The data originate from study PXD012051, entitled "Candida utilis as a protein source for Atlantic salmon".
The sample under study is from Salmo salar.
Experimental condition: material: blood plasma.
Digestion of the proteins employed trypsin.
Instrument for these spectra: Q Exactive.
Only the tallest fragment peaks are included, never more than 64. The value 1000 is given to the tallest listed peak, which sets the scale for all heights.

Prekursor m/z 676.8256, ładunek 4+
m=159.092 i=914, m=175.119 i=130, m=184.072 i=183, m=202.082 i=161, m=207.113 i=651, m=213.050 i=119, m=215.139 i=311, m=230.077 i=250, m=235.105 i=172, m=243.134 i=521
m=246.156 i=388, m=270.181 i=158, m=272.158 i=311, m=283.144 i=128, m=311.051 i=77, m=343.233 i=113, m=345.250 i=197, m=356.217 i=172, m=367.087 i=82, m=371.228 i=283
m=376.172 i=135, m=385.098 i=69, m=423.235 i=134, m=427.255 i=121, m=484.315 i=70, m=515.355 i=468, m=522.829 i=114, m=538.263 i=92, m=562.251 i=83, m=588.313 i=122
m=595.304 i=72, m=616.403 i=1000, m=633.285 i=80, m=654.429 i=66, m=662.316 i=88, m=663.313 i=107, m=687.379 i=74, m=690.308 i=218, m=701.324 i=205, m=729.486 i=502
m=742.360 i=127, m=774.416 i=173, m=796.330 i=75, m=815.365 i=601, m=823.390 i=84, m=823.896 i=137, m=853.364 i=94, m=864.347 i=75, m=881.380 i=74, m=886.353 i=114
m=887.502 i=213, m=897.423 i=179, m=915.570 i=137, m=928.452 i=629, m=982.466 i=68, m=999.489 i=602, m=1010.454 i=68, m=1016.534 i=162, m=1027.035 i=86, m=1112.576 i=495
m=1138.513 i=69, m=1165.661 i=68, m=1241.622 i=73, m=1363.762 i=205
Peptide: NDDGSYGAWTHHPTSYWLTGLVVK
Est. probability: 0.90
Other candidates: none close
Modified residues: none | Theoretical neutral mass: 2703.2718 Da | Explained intensity: 38% | Backbone bonds with an ion: 9 of 23 | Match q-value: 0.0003 | Protein: Complement C4 (LOC106573398, A0ABM3EVL7) | Organism: Salmo salar | Precursor neutral mass: 2703.273 Da | Order not fixed by the main ion series: N1-D2, D3-Y6, G7-H12, P13-T14, S15-Y16, G20-L21, V22-K24
Assigned peaks: [(159.09, "immonium W"), (202.08, "a2+"), (213.05, "b2-NH3+"), (230.08, "b2+"), (270.18, "int. GLV"), (272.16, "int. LTG"), (345.25, "y3+"), (371.23, "int. TGLV"), (376.17, "int. THH"), (385.10, "b4-NH3+"), (515.36, "y5+"), (562.25, "int. WTHH"), (616.40, "y6+"), (729.49, "y7+"), (886.35, "b16-H2O++"), (915.57, "y8+"), (1027.04, "y18++"), (1165.66, "y10+"), (1363.76, "y12+")]